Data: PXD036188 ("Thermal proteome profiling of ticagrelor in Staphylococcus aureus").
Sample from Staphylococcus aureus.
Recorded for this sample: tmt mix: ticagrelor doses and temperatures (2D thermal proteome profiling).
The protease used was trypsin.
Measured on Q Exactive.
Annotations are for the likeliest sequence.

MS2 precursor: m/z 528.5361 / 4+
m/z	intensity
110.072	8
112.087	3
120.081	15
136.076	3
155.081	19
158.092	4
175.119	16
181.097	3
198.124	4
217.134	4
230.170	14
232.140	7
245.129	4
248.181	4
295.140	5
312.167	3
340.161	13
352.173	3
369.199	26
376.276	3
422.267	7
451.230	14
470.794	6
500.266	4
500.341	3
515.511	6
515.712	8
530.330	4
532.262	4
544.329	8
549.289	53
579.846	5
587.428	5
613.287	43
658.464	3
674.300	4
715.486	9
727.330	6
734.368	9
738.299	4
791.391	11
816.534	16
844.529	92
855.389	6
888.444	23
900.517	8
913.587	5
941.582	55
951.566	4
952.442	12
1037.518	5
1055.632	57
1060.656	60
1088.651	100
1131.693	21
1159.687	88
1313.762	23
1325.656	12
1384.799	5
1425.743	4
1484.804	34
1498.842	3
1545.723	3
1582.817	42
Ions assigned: 1088.65 -> b6, 844.53 -> b4, 1159.69 -> b7, 1060.66 -> a6, 941.58 -> b5, 549.29 -> y5-CH4SO, 613.29 -> y5, 369.20 -> y3, 1313.76 -> b9, 888.44 -> y9-CH4SO, 1131.69 -> a7, 155.08 -> PG internal, 816.53 -> a4, 175.12 -> y1, 120.08 -> imm. F, 230.17 -> whole tag, 340.16 -> PGAN internal, 952.44 -> y9, 791.39 -> y8-CH4SO, 715.49 -> b3, 734.37 -> y7-CH4SO, 110.07 -> imm. H, 232.14 -> y2, 855.39 -> y8, 727.33 -> y6, 587.43 -> b1, 913.59 -> a5, 1384.80 -> b10, 217.13 -> PF-CO internal, 158.09 -> y1-NH3, 245.13 -> PF internal, 352.17 -> y3-NH3, 1498.84 -> b11, 658.46 -> b2, 112.09 -> imm. R-NH3
Assignment: [TMT6plex]-K[TMT6plex]AGEPFAPGANPM[Oxidation]HGR (0.99)
Monoisotopic mass: 2110.1148 Da; Precursor mass error: +0.2 ppm; Bonds covered: 14 of 15; Source protein: Formate acetyltransferase (pflB, Q99WZ7); Taxon: Staphylococcus aureus; Measured neutral mass: 2110.115 Da; Stretches of unproven order: P12-M13